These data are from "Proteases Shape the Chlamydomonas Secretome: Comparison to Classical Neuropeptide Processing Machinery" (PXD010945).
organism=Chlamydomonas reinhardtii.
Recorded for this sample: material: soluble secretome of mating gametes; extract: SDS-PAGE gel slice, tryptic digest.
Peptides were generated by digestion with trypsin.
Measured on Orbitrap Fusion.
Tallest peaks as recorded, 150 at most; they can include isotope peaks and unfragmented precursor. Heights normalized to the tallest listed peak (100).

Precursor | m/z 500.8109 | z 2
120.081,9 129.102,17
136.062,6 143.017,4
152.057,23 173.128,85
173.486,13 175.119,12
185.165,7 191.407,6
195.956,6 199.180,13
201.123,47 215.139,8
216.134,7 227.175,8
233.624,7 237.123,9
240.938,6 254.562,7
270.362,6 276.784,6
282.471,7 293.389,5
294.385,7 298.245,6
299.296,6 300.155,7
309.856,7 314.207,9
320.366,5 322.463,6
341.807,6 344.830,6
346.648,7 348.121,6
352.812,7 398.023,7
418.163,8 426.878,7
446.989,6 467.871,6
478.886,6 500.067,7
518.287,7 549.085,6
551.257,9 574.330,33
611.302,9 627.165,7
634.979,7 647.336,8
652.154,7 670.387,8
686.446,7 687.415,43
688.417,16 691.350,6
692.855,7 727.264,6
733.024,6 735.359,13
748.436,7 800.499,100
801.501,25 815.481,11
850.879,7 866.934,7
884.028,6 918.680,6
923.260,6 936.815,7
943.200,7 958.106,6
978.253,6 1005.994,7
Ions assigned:
| m/z | ion |
|---|---|
| 175.119 | y_1 +R |
| 574.330 | y_5 |
| 687.415 | y_6 +L |
| 800.499 | y_7 +I |
| 201.123 | b_2 +TV |
| 314.207 | b_3 +I |
| 670.387 | y_6-NH3 |
| 173.128 | a_2 |
| 199.180 | int. IL-CO |
| 215.139 | int. TL |
| 227.175 | int. IL |
| 688.417 | y_6 13C |
| 801.501 | y_7 13C |
Interpretation: TVILNTLAR
Conf.: probable
Molecular formula: C44H81N13O13
Explained intensity: 47%
Bonds covered: 4 of 8
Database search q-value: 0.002
Precursor neutral mass: 999.607 Da